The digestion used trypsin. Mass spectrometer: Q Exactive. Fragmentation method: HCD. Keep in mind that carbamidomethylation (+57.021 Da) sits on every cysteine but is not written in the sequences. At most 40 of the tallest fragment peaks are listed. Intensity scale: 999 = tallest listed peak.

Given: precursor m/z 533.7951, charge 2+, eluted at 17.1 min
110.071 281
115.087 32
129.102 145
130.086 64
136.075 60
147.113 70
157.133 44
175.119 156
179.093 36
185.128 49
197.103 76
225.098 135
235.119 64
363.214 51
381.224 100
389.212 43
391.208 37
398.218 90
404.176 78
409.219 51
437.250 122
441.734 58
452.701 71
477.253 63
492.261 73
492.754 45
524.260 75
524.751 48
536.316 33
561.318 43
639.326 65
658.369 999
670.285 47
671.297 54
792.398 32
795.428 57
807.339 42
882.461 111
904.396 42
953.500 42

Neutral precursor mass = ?
1065.576 Da, where the mass equals 2 times (m/z − 1.00728).

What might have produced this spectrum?
IASHPILCR - 0.99

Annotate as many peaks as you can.
658.369  y_5
110.071  imm. H
175.119  y_1
225.098  internal-SH
882.461  y_7
381.224  a_4
398.218  y_6^2
197.103  internal-SH-CO
235.119  internal-HP
477.253  y_8^2
441.734  y_7^2
795.428  y_6
409.219  b_4
185.128  b_2
157.133  a_2
561.318  y_4
953.500  y_8
391.208  b_4-H2O